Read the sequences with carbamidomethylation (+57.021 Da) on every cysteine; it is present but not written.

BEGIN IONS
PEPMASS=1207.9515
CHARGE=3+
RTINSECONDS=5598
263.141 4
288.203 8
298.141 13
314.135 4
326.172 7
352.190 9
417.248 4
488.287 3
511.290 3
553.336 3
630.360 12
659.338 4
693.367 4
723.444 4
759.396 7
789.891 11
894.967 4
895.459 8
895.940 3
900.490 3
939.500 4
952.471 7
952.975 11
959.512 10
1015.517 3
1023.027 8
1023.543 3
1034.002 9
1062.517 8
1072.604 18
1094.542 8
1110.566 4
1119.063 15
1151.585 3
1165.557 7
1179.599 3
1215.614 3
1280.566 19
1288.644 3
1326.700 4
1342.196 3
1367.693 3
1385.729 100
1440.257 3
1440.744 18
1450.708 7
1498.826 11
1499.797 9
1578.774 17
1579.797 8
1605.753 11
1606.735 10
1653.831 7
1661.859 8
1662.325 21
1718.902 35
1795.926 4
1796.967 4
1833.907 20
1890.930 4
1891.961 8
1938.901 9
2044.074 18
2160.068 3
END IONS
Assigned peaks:
ion	m/z
y2 +LR	288.203
y3 +E	417.248
y4 +A	488.287
y6 +AA	630.360
y7 +E	759.396
y9 +SL	959.512
y10 +L	1072.604
y13 +PTD	1385.729
y13(2+)	693.367
y14 +I	1498.826
y15 +Y	1661.859
y16 +G	1718.902
y17 +N(deam)	1833.907
y19 +PL	2044.074
y31(2+)	1662.325
b5	511.290
b7 +LV	723.444
b9 +TD	939.500
b13	1326.700
b15 +HD	1578.774
b15(2+)	789.891
b17(2+) +PL	894.967
b18(2+) +N(deam)	952.471
b20(2+) +GY	1062.517
b21(2+) +I	1119.063
y13-H2O	1367.693
y31-NH3(2+)	1653.831
b11-NH3	1151.585
b21-NH3(2+)	1110.566
int PTD	314.135
int PDL	326.172
int PLN(deam)GYI	659.338
b18(2+)+i	952.975
Match: GIKPDLVTDQTSAHDPLN(deam)GYIPTDLSLEAAAELR
Posterior probability: 98%
Alternatives: none
Molecular formula: C158H253N41O56
Monoisotopic mass: 3620.8210 Da
Precursor error: +3.2 ppm
Intensity explained: 66%
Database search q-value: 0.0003
Source protein: Urocanate hydratase (hutU, Q1D4A7)
Protein's organism: Myxococcus xanthus
Neutral mass: 3620.833 Da

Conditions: Species sampled: Myxococcus xanthus DK 1622. Sample details: strain: DK1622 derivative. Protease: trypsin. Instrument = Q Exactive.